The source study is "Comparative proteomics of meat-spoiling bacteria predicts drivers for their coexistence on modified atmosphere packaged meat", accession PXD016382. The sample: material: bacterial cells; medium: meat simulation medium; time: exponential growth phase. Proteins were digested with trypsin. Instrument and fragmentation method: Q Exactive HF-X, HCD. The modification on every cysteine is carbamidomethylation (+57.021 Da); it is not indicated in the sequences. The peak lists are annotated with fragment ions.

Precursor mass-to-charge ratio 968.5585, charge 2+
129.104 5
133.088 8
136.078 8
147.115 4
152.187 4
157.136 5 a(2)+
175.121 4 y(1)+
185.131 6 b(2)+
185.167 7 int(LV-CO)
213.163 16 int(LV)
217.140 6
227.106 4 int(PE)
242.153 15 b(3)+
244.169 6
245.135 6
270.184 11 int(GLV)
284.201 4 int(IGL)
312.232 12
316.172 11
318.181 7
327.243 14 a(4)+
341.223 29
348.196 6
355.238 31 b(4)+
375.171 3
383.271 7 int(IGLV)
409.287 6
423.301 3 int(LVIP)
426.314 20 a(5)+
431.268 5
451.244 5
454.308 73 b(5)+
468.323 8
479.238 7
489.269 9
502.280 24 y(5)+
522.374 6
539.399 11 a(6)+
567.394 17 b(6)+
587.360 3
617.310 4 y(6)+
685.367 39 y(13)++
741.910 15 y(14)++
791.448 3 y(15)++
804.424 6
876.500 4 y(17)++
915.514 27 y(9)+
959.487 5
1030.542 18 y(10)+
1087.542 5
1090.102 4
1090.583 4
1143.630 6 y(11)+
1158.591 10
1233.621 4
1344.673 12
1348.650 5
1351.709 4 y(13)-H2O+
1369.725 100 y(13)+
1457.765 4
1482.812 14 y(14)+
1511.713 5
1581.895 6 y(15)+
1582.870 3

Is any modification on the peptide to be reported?
Yes, the peptide bears deamidation on N10.

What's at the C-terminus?
R (arginine).

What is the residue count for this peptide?
19 amino acid residues.

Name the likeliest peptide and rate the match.
AIGLVIPELN[Deamidated]GKLDGAAQR (confidence 99%)

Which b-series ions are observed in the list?
b2, b3, b4, b5 and b6.

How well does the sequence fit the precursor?
The expected m/z is 968.5467, making the error +12.1 ppm.

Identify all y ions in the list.
y1, y5, y6, y9, y10, y11, y13, y14, y15 and y17.

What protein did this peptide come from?
Glyceraldehyde-3-phosphate dehydrogenase (gap, A0AAW9JVP1, Carnobacterium maltaromaticum), residues 216 to 234.